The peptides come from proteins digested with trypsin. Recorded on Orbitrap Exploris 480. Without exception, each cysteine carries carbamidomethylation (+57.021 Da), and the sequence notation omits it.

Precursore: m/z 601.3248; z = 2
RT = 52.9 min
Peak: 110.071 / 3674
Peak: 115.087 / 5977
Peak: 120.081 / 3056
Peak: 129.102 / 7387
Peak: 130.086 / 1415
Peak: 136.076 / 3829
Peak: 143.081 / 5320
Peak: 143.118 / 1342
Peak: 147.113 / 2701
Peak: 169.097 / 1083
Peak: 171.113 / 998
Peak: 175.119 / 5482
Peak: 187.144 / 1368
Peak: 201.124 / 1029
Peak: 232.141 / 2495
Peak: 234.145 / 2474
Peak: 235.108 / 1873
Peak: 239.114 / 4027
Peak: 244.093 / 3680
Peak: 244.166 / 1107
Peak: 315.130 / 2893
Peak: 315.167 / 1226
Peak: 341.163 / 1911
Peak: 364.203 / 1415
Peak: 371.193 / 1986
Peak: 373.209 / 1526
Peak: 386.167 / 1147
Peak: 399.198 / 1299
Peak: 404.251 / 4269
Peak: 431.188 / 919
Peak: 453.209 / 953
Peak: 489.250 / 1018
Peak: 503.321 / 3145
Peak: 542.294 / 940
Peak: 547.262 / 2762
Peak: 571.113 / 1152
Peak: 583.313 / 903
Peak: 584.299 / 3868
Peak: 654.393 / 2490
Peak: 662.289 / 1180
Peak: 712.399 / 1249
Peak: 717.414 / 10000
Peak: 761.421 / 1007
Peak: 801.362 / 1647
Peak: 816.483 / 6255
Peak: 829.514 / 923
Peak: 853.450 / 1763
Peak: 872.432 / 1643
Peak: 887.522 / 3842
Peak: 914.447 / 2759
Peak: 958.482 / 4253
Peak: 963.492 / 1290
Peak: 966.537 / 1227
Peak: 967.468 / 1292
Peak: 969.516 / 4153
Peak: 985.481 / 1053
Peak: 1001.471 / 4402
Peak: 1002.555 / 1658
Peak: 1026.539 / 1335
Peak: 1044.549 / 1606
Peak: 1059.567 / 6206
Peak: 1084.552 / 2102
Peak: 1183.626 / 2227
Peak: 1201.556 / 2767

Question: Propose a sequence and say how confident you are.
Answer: AAGDAVDVVGISK, probability 99%

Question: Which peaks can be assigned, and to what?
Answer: 147.113 y1 | 234.145 y2 | 404.251 y4 | 503.321 y5 | 717.414 y7 | 816.483 y8 | 887.522 y9 | 1002.555 y10 | 1059.567 y11 | 143.081 b2 | 315.130 b4 | 386.167 b5 | 129.102 y1-H2O | 130.086 y1-NH3 | 115.087 a2 | 244.093 int AGD | 371.193 int DVVG

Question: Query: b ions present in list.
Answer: b2, b4 and b5.

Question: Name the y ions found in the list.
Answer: y1, y2, y4, y5, y7, y8, y9, y10 and y11.

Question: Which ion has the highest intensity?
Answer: The ion observed at m/z 717.414 is y7. It represents the last 7 residues (DVVGISK), charge 1+.